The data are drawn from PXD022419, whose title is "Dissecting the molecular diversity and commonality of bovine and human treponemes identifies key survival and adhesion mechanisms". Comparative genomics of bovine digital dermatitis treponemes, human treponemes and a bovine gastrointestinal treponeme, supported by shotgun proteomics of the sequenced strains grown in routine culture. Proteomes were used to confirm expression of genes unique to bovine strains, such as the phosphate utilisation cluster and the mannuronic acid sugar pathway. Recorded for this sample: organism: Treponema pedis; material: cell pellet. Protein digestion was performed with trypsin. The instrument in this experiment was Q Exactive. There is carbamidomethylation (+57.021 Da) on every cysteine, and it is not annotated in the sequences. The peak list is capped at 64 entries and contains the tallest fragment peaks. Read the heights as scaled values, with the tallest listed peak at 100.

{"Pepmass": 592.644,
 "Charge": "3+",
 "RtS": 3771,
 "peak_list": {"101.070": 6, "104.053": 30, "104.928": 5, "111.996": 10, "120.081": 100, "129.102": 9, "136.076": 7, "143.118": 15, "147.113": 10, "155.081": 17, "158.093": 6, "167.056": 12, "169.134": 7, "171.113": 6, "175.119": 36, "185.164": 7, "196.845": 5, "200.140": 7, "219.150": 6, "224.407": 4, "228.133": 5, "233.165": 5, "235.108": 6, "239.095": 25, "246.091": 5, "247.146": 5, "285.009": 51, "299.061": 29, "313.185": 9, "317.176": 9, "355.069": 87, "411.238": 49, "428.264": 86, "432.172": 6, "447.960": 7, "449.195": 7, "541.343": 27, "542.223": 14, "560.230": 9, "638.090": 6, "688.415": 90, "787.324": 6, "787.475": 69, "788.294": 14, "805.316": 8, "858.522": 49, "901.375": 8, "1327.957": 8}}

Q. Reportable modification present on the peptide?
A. No modifications to list.

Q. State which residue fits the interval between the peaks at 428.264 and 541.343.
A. gap=113.079; residue=leucine or isoleucine (L/I); residue mass=113.084

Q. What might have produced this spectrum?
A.
#1 QTDSQMNIAVFLPGVR (99%)

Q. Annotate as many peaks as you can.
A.
101.070  a1
104.053  immonium M
120.081  immonium F
143.118  int(AV-CO)
155.081  int(PG)
158.093  y1-NH3
171.113  int(AV)
175.119  y1
200.140  int(NI-CO)
219.150  int(VF-CO)
228.133  int(NI)
246.091  int(MN)
247.146  int(VF)
411.238  y4-NH3
428.264  y4
432.172  b4
541.343  y5
542.223  b5-H2O
560.230  b5
688.415  y6
787.475  y7
788.294  b7-NH3
805.316  b7
858.522  y8
901.375  b8-NH3

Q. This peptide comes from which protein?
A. Lipoprotein (TPE_1058, S6A8B8, Treponema pedis), residues 27 to 42.

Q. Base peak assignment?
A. What appears at m/z 120.081 is immonium F, namely the immonium ion of phenylalanine.

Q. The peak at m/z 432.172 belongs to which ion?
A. m/z 432.172 is labelled b4, which refers to the first 4 residues (QTDS), charge 1+.